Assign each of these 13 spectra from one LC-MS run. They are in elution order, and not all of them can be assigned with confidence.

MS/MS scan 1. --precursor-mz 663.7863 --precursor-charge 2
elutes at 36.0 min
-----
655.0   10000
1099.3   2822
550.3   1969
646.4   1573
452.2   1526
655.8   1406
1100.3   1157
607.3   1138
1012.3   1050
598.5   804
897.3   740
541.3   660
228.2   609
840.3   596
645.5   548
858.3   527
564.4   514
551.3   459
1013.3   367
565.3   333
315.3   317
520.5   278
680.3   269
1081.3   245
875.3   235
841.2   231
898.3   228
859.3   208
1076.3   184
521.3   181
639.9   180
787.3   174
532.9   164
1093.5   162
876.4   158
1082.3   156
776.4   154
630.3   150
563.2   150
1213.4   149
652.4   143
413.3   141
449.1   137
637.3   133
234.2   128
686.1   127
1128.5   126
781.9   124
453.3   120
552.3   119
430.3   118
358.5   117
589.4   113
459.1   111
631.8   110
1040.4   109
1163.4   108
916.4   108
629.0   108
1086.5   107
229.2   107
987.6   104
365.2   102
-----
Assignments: {"b2": 228.2, "b3": 315.3, "y4": 452.2, "y4 M+1": 453.3, "y10-H2O 2+": 541.3, "y10 2+": 550.3, "y5": 551.3, "y5 M+1": 552.3, "y11-H2O 2+": 598.5, "y11 2+": 607.3, "parent-H2O 2+": 655.0, "y6": 680.3, "y7": 840.3, "y7 M+1": 841.2, "b8-NH3": 858.3, "b8-NH3 M+1": 859.3, "b8": 875.3, "b8 M+1": 876.4, "y8": 897.3, "y8 M+1": 898.3, "y9": 1012.3, "y9 M+1": 1013.3, "y10-H2O": 1081.3, "y10-H2O M+1": 1082.3, "y10": 1099.3, "y10 M+1": 1100.3}
Proposed sequence: INSN[+0.9840]GC[+57.0215]EVSMSK
Match confidence: confident
Elemental formula: C51H87N15O22S2
Calculated monoisotopic mass: 1325.5592 Da
Explained intensity: 75%

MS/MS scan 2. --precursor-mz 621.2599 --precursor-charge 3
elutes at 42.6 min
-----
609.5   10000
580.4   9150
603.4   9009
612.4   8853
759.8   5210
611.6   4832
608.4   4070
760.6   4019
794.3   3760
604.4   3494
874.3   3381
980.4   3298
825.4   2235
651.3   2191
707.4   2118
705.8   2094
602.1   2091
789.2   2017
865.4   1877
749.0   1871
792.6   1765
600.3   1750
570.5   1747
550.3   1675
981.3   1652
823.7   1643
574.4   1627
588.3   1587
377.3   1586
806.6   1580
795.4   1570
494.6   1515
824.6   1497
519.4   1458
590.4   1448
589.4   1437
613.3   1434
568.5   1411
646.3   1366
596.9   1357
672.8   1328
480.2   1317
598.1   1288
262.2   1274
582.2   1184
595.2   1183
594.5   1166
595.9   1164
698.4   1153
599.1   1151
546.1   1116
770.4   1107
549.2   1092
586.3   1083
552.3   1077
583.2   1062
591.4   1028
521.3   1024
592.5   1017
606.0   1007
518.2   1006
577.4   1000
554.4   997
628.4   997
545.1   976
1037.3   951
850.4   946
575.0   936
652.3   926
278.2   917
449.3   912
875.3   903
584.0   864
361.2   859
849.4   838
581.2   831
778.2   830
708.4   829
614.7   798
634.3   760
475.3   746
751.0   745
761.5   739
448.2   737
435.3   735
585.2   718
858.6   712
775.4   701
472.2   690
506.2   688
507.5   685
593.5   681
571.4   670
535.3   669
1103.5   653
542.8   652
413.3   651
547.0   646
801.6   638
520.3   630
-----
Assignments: {"y7 2+": 413.3, "y4": 449.3, "y8 2+": 494.6, "b4": 518.2, "b8 2+": 519.4, "y5": 550.3, "y9 2+": 552.3, "y6-NH3": 634.3, "b5": 646.3, "y6": 651.3, "y6 M+1": 652.3, "y11 2+": 672.8, "b11 2+": 707.4, "y13 2+": 794.3, "b13 2+": 801.6, "y7": 825.4, "b14 2+": 858.6, "b7 or y14 2+": 874.3, "b8": 1037.3, "y9": 1103.5}
Proposed sequence: NC[+57.0215]DQQIDYC[+71.0371]TTTSNK
Match confidence: possible

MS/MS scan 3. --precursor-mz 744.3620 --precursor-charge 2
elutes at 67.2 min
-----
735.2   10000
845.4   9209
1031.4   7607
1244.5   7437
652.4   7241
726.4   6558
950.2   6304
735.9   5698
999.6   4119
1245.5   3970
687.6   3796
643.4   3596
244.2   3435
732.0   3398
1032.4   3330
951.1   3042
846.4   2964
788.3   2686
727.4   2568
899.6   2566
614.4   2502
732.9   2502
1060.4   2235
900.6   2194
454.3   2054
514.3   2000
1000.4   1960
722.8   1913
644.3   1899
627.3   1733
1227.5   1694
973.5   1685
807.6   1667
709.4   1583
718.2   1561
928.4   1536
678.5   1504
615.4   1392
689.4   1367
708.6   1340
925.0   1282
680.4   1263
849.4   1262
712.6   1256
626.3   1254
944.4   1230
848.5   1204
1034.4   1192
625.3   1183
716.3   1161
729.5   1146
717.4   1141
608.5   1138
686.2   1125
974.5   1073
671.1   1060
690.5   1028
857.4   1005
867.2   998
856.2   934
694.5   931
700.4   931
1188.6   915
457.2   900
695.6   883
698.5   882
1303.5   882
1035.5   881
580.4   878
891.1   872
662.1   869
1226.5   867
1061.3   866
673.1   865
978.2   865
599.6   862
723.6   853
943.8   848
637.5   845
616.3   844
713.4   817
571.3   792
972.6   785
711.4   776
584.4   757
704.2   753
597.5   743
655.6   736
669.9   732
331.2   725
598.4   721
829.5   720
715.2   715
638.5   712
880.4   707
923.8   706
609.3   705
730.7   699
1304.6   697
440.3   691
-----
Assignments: {"y2 or a3": 244.2, "b5-NH3": 440.3, "y4": 454.3, "b5": 457.2, "y9 2+": 580.4, "y5": 614.4, "b6-H2O": 625.3, "b6-NH3": 626.3, "b6": 643.4, "b6 M+1": 644.3, "y11 2+": 652.4, "y12 2+": 687.6, "b7": 700.4, "parent-H2O 2+": 735.2, "y6": 788.3, "y7": 845.4, "y7 M+1": 846.4, "b8-NH3": 857.4, "y8": 1031.4, "y8 M+1": 1032.4, "b9": 1034.4, "b9 M+1": 1035.5, "b11-H2O": 1226.5, "b11-NH3": 1227.5, "b11": 1244.5, "b11 M+1": 1245.5, "y11": 1303.5, "y11 M+1": 1304.6}
Proposed sequence: LASGQWGC[+71.0371]C[+57.0215]PIPK
Match confidence: likely

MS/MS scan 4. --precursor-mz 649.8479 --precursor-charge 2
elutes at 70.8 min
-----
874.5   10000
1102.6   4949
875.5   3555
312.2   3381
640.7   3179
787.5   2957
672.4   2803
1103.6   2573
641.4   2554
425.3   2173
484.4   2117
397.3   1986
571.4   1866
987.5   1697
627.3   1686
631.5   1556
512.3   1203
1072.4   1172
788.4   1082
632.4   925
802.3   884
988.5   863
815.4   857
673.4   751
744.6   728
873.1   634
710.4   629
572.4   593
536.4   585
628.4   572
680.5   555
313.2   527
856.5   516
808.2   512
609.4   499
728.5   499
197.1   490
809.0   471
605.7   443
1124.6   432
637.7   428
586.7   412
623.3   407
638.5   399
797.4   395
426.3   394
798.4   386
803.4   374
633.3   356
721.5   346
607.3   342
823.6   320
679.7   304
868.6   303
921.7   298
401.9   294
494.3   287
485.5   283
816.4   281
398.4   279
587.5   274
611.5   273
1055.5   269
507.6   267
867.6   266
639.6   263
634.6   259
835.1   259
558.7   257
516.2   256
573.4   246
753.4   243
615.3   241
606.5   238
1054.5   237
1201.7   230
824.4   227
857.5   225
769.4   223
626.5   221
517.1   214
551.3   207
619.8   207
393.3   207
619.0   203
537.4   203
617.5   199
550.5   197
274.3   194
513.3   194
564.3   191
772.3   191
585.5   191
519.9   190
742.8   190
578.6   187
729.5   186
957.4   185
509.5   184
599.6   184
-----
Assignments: {"b2": 197.1, "b3": 312.2, "a4": 397.3, "b4": 425.3, "b4 M+1": 426.3, "y4": 484.4, "y4 M+1": 485.5, "b5": 512.3, "b5 M+1": 513.3, "y5": 571.4, "y5 M+1": 572.4, "b6": 627.3, "b6 M+1": 628.4, "parent-H2O 2+": 640.7, "y6": 672.4, "y6 M+1": 673.4, "b7-H2O": 710.4, "b7": 728.5, "b7 M+1": 729.5, "y7-H2O": 769.4, "y7": 787.5, "y7 M+1": 788.4, "b8-H2O": 797.4, "b8": 815.4, "b8 M+1": 816.4, "y8-H2O": 856.5, "y8": 874.5, "y8 M+1": 875.5, "y9": 987.5, "y9 M+1": 988.5, "y10": 1102.6, "y10 M+1": 1103.6, "b11": 1124.6, "y11": 1201.7}
Proposed sequence: PVDISDTSPIVR
Match confidence: confident
Elemental formula: C56H95N15O20
Calculated monoisotopic mass: 1297.6878 Da
Explained intensity: 68%

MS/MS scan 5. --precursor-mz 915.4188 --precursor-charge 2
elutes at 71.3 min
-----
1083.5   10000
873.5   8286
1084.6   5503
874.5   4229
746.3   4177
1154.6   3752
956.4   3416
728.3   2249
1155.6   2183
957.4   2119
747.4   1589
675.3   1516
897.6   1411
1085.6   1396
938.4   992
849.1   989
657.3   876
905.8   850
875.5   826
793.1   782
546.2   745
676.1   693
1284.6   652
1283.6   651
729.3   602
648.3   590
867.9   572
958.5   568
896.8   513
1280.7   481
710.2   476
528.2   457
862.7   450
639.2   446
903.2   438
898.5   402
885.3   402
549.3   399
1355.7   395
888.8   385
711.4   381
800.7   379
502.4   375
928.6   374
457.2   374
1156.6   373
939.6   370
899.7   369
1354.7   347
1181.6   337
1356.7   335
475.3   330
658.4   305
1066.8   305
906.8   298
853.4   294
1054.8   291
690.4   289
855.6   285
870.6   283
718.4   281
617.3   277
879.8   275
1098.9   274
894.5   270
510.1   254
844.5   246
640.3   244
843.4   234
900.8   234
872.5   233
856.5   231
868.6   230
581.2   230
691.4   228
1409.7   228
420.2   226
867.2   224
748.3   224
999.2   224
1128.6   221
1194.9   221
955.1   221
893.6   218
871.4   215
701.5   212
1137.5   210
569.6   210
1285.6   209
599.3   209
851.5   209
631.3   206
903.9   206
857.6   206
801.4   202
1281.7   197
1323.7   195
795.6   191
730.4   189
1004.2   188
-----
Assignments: {"y4": 420.2, "b4-H2O": 457.2, "b4": 475.3, "b5-H2O": 528.2, "b5": 546.2, "y5": 549.3, "y6-NH3": 631.3, "y6": 648.3, "b6-H2O": 657.3, "b6-H2O M+1": 658.4, "b6": 675.3, "b6 M+1": 676.1, "a7": 718.4, "b7-H2O": 728.3, "b7-H2O M+1": 729.3, "b7": 746.3, "b7 M+1": 747.4, "b8": 843.4, "y8": 873.5, "y8 M+1": 874.5, "parent-H2O 2+": 905.8, "b9-H2O": 938.4, "b9-H2O M+1": 939.6, "b9": 956.4, "b9 M+1": 957.4, "y10": 1083.5, "y10 M+1": 1084.6, "y11": 1154.6, "y11 M+1": 1155.6, "b11": 1181.6, "b12": 1280.7, "b12 M+1": 1281.7, "y12": 1283.6, "y12 M+1": 1284.6, "y13": 1354.7, "b13": 1409.7}
Proposed sequence: DETEAEAPIPQVESGEK with an M+1 precursor
Match confidence: probable
Alternative assignments: DETEAEAPIPQ[+0.9840]VESGEK (unlikely)
The extra dalton could be deamidation or an isotope peak.
Elemental formula: C76H121N19O33
Calculated monoisotopic mass: 1827.8374 Da
Explained intensity: 73%
Protein match: NADH dehydrogenase [ubiquinone] iron-sulfur protein 3, mitochondrial (CGI_10010919, K1Q3W3)
Position in protein: 252-268

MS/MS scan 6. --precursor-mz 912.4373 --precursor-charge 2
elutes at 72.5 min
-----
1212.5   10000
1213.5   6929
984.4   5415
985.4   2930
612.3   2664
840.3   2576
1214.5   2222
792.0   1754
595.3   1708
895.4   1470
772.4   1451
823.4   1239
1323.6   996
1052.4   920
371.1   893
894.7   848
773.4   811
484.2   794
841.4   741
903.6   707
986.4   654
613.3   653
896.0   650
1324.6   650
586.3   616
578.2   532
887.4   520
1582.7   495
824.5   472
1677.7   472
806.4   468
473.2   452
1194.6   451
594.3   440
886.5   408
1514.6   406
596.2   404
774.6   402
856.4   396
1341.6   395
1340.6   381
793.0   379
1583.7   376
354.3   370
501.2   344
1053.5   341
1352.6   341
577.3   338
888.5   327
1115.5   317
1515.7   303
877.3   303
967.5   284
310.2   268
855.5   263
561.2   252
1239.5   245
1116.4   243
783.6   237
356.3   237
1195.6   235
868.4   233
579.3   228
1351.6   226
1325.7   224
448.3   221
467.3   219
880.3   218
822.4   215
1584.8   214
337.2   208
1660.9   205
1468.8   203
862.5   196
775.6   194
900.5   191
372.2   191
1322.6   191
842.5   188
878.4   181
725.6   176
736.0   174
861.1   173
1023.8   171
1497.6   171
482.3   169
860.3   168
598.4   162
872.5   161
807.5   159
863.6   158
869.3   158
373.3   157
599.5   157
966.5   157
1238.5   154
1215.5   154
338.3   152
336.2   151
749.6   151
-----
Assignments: {"y2": 310.2, "b3": 356.3, "b4-NH3": 467.3, "y3": 473.2, "b4": 484.2, "y4": 586.3, "b5-H2O": 594.3, "b5-NH3": 595.3, "b5-NH3 M+1": 596.2, "b5": 612.3, "b5 M+1": 613.3, "y6": 772.4, "y6 M+1": 773.4, "y13 2+": 792.0, "b7-H2O": 822.4, "b7-NH3": 823.4, "b7-NH3 M+1": 824.5, "b7": 840.3, "b7 M+1": 841.4, "y7": 887.4, "y7 M+1": 888.5, "y8-H2O": 966.5, "y8-NH3": 967.5, "y8": 984.4, "y8 M+1": 985.4, "b9": 1052.4, "b9 M+1": 1053.5, "y9": 1115.5, "y9 M+1": 1116.4, "y10-H2O": 1194.6, "y10": 1212.5, "y10 M+1": 1213.5, "b11": 1238.5, "y11-NH3": 1323.6, "y11-NH3 M+1": 1324.6, "y11": 1340.6, "y11 M+1": 1341.6, "b12": 1351.6, "y12": 1468.8, "b13": 1514.6, "b13 M+1": 1515.7, "y13": 1582.7, "y13 M+1": 1583.7, "b14": 1677.7}
Proposed sequence: LQNQQPMPN[+0.9840]GELYYK
Match confidence: probable
Elemental formula: C81H122N20O26S
Calculated monoisotopic mass: 1822.8560 Da
Explained intensity: 73%
Protein match: Mitochondrial glutamate carrier 2 (A0A8W8J0Q8)
Position in protein: 79-93

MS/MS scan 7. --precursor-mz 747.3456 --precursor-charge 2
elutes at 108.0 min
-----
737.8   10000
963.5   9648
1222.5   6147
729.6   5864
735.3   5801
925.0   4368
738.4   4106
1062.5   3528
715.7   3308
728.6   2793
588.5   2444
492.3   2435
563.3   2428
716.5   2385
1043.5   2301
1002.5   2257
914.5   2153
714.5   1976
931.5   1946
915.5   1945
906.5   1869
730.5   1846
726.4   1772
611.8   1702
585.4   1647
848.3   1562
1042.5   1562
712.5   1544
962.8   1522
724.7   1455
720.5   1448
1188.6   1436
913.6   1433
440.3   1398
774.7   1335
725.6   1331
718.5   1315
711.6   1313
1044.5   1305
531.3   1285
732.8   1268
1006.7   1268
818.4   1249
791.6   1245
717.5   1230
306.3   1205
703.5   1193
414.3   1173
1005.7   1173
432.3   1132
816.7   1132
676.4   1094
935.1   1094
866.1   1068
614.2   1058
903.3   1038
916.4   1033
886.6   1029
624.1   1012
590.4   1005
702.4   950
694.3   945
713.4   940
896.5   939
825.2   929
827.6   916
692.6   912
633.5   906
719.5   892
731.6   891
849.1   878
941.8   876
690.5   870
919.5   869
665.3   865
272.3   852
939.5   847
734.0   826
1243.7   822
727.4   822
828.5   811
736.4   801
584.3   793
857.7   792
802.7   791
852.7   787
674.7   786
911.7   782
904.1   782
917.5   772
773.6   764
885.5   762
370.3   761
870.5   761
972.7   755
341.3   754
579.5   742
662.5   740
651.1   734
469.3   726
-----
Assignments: {"b2": 272.3, "y2": 306.3, "b3-H2O": 414.3, "b3": 432.3, "y3": 492.3, "b4": 531.3, "y4": 563.3, "b5": 588.5, "y10 2+": 611.8, "y11 2+": 662.5, "y5": 676.4, "parent-H2O 2+": 738.4, "y6": 791.6, "b7": 818.4, "y7": 906.5, "b8": 931.5, "y8": 963.5, "b9": 1002.5, "y9": 1062.5, "b10": 1188.6, "y10": 1222.5}
Proposed sequence: [+57.0215]-ITC[+57.0215]VGDDIAWMR
Match confidence: likely

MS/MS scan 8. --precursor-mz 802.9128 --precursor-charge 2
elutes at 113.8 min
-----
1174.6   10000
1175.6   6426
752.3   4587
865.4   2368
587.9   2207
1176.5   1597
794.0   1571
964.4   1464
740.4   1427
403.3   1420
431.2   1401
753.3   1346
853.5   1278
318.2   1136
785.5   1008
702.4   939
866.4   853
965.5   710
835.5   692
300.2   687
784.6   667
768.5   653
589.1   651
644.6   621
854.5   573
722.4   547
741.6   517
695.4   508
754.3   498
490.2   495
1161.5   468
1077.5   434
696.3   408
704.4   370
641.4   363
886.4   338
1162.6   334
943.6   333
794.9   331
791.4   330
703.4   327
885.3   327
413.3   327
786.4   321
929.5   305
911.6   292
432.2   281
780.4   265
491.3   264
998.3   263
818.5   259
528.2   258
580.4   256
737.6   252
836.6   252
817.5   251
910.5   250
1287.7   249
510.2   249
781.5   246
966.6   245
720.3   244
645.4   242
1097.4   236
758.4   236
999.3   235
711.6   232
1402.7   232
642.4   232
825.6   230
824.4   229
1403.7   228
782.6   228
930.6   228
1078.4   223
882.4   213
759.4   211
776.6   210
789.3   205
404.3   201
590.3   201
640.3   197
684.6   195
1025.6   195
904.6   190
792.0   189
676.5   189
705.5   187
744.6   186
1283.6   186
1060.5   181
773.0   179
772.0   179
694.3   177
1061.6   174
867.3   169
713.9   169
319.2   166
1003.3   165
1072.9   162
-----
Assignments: {"b3-H2O": 300.2, "b3": 318.2, "a4": 403.3, "b4": 431.2, "b4 M+1": 432.2, "b5-H2O": 510.2, "b5": 528.2, "y4": 580.4, "y10 2+": 587.9, "b6": 641.4, "y5": 695.4, "y12 2+": 702.4, "b7-H2O": 722.4, "b7": 740.4, "b7 M+1": 741.6, "y6": 752.3, "y6 M+1": 753.3, "parent-H2O 2+": 794.0, "b8-H2O": 835.5, "b8-H2O M+1": 836.6, "b8": 853.5, "b8 M+1": 854.5, "y7": 865.4, "y7 M+1": 866.4, "b9": 910.5, "y8": 964.4, "y8 M+1": 965.5, "y9": 1077.5, "y9 M+1": 1078.4, "y10": 1174.6, "y10 M+1": 1175.6, "b12": 1283.6, "y11": 1287.7}
Proposed sequence: TTDIPIVIGDEEFR
Match confidence: confident
Elemental formula: C71H113N17O25
Calculated monoisotopic mass: 1603.8094 Da
Explained intensity: 69%

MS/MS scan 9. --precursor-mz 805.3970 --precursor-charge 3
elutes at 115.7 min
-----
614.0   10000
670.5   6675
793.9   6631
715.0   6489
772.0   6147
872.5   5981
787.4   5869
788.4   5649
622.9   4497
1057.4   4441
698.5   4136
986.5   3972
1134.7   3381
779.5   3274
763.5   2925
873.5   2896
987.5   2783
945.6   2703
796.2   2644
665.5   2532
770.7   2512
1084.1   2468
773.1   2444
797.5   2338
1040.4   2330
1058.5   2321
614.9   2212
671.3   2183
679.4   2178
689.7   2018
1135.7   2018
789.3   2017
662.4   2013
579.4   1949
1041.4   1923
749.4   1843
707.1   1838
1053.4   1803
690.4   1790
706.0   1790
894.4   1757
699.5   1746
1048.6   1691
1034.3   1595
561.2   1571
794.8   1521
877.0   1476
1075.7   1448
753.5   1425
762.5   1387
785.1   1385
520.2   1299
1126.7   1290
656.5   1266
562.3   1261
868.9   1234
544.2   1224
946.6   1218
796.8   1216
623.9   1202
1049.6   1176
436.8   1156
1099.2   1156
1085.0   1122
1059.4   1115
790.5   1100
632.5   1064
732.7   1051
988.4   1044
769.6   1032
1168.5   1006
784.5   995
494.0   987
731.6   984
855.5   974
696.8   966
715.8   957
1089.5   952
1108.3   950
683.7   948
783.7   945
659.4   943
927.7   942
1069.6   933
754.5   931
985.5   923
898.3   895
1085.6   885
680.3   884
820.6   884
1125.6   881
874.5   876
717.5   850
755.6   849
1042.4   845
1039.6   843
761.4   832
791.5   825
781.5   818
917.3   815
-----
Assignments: {"y5": 561.2, "b11 2+": 622.9, "y6": 662.4, "b12-H2O 2+": 670.5, "b12 2+": 679.4, "b13 2+": 715.0, "b14 2+": 772.0, "b15 2+": 820.6, "y8": 872.5, "y8 M+1": 873.5, "b16 2+": 877.0, "b17 2+": 927.7, "y9": 986.5, "y9 M+1": 987.5, "b19 2+": 1048.6, "y10": 1057.4, "b20 2+": 1084.1, "b21 2+": 1134.7}
Proposed sequence: [+57.0215]-SGPSDMHIFQSIANPLTNQATK
Match confidence: possible

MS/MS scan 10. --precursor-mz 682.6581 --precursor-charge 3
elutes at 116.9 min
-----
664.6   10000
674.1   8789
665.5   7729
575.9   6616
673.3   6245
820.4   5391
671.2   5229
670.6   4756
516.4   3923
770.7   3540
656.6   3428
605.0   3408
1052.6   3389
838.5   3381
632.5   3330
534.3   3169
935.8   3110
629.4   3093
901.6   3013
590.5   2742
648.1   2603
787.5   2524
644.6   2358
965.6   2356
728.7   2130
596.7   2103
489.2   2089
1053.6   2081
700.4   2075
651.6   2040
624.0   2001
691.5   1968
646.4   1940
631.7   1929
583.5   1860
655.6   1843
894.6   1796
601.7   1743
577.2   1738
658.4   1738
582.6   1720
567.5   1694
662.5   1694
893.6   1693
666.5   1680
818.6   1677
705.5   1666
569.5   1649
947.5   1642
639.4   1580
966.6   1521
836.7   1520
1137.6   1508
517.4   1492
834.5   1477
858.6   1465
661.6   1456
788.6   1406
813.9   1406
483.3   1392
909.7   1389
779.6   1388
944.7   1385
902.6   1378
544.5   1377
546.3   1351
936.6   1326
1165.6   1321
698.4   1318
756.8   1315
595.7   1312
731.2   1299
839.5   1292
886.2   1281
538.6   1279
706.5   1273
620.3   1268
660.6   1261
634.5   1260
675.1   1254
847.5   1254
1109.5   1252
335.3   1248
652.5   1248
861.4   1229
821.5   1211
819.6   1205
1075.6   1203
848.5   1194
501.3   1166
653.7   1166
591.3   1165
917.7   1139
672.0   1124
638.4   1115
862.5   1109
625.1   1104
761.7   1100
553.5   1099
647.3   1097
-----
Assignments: {"b10 2+": 483.3, "y11 2+": 577.2, "y5": 590.5, "y5 M+1": 591.3, "b13 2+": 605.0, "y6": 691.5, "b16-H2O 2+": 770.7, "b16 2+": 779.6, "y7": 838.5, "y7 M+1": 839.5, "y16 2+": 858.6, "b18 2+": 893.6, "b9": 894.6, "y18 2+": 944.7, "b10": 965.6, "b10 M+1": 966.6, "b11": 1052.6, "b11 M+1": 1053.6, "b12": 1109.5}
Proposed sequence: SAN[+0.9840]GTEYGLASGVFTTDINK
Match confidence: probable
Elemental formula: C88H136N22O34
Calculated monoisotopic mass: 2044.9589 Da
Explained intensity: 18%

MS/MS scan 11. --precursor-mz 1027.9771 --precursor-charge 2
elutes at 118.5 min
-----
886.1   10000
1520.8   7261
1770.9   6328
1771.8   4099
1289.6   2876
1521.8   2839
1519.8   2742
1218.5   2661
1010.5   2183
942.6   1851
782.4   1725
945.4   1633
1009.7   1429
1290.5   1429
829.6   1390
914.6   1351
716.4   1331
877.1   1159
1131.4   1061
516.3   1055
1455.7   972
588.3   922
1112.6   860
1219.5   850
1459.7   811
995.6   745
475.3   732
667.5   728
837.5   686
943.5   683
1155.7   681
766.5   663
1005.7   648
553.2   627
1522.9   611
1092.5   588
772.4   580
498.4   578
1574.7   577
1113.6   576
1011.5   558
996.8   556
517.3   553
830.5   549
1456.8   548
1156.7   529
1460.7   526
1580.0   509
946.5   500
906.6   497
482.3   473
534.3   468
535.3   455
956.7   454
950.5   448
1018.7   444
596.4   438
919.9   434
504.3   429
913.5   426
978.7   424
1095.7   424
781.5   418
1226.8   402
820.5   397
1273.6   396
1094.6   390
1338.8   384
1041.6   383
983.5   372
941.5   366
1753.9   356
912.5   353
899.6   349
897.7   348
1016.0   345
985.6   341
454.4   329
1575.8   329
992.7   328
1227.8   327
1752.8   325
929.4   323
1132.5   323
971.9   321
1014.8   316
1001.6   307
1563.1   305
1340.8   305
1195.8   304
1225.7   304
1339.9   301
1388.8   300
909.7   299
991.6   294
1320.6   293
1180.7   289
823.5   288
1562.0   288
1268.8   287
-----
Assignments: {"y4": 504.3, "b5": 596.4, "y5": 667.5, "b7": 766.5, "y6": 782.4, "y15-H2O 2+": 877.1, "y15 2+": 886.1, "b9-H2O": 906.6, "y7": 945.4, "y7 M+1": 946.5, "b10-H2O": 1092.5, "y8": 1131.4, "y8 M+1": 1132.5, "y9": 1218.5, "y9 M+1": 1219.5, "b11": 1273.6, "y10": 1289.6, "y10 M+1": 1290.5, "b12": 1388.8, "y12": 1459.7, "y12 M+1": 1460.7, "y13": 1574.7, "y13 M+1": 1575.8, "y15-H2O": 1752.8, "y15-H2O M+1": 1753.9, "y15": 1770.9, "y15 M+1": 1771.8}
Proposed sequence: [+57.0215]-VQPVDGIASWYDYENNK
Match confidence: likely

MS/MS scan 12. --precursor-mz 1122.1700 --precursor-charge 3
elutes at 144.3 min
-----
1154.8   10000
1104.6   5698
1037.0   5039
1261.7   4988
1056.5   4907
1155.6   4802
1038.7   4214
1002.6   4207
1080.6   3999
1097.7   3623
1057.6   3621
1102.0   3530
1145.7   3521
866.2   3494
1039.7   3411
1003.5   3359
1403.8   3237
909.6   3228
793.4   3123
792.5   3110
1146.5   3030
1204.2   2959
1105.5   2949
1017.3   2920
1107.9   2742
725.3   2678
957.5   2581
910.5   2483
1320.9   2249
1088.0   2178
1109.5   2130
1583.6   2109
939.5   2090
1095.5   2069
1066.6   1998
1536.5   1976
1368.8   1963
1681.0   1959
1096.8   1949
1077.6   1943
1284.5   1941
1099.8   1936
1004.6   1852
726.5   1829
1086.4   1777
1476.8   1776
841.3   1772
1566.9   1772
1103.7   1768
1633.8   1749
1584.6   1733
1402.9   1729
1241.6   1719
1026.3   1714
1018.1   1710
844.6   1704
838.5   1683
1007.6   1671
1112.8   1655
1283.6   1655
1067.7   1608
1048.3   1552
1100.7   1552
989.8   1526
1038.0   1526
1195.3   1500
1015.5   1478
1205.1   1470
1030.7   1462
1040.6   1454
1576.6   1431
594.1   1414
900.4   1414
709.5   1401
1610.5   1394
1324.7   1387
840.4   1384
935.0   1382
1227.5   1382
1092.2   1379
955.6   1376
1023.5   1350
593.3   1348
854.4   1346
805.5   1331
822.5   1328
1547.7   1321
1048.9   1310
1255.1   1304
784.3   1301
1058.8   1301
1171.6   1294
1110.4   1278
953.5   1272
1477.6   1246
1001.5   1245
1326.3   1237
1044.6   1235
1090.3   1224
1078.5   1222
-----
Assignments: {"y5": 594.1, "y6": 725.3, "y7": 838.5, "b8": 844.6, "y16 2+": 866.2, "y17 2+": 909.6, "b9-H2O": 939.5, "b9": 957.5, "b10": 1056.5, "b10 M+1": 1057.6, "y20 2+": 1097.7, "y21 2+": 1154.8, "b11": 1171.6, "y11": 1227.5, "y12": 1284.5, "b25 2+": 1320.9, "y25 2+": 1368.8, "y27 2+": 1476.8, "y29 2+": 1576.6, "b15": 1633.8}
Proposed sequence: LVSLSESQLVDC[+57.0215]SQSFGNEGC[+57.0215]N[+0.9840]GGLMDNAFK
Match confidence: possible
Alternative assignments: LVSLSESQLVDC[+57.0215]SQSFGNEGC[+57.0215]NGGLMDNAFK with an M+1 precursor (unlikely)
The extra dalton could be deamidation or an isotope peak.

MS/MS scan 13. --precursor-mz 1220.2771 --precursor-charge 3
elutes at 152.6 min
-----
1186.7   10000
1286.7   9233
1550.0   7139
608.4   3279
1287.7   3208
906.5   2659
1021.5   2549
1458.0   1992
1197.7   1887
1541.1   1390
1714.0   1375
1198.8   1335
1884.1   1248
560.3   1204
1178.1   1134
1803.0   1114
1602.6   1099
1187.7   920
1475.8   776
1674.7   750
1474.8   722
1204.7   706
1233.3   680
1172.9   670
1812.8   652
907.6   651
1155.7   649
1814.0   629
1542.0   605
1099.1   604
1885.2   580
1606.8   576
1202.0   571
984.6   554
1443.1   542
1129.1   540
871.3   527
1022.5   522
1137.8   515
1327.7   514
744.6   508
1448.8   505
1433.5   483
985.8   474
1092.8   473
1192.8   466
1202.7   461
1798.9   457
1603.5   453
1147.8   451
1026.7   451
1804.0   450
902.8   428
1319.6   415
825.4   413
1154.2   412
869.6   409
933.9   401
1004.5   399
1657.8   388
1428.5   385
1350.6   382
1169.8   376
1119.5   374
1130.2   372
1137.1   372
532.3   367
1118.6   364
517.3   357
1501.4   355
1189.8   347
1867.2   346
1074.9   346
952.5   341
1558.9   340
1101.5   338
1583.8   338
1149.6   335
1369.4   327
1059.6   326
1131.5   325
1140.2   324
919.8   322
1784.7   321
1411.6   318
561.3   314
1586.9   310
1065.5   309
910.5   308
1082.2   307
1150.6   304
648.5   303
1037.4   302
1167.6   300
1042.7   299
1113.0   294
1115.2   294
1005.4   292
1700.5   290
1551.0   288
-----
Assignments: {"b5": 560.3, "b5 M+1": 561.3, "y11 2+": 608.4, "y8": 906.5, "y8 M+1": 907.6, "y9": 1021.5, "y9 M+1": 1022.5, "y10": 1118.6, "b10": 1119.5, "y22 2+": 1149.6, "b22-H2O 2+": 1178.1, "b22 2+": 1186.7, "y11-H2O": 1197.7, "y11-H2O M+1": 1198.8, "y12": 1286.7, "y12 M+1": 1287.7, "y27 2+": 1458.0, "b13": 1474.8, "b13 M+1": 1475.8, "y29-H2O 2+": 1541.1, "b29-H2O 2+ or y29 2+": 1550.0, "b14": 1602.6, "b14 M+1": 1603.5, "y30 2+": 1606.8, "b32 2+": 1714.0, "b16": 1803.0, "b16 M+1": 1804.0}
Proposed sequence: LFDAIPSPYDNQIQAENANN[+0.9840]GVAPPDLSYVVLGR
Match confidence: unlikely
Alternative assignments: LFDAIPSPYDNQIQAENANNGVAPPDLSYVVLGR with an M+1 precursor (unlikely); LFDAIPSPYDNQIQAEN[+0.9840]ANNGVAPPDLSYVVLGR (unlikely); LFDAIPSPYDNQIQAENAN[+0.9840]NGVAPPDLSYVVLGR (unlikely)

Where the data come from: The analysed material came from Magallana gigas. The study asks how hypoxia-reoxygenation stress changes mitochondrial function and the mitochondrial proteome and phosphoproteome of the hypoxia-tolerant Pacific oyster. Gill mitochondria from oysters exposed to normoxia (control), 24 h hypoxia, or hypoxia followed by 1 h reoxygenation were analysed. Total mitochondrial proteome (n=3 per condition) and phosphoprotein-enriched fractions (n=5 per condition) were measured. Conditions of this sample: material: gill mitochondria; extract: phosphoprotein-enriched mitochondrial proteins. The digest was prepared with trypsin. The experiment used CID for fragmentation. Fragment m/z values are accurate only to about 0.5.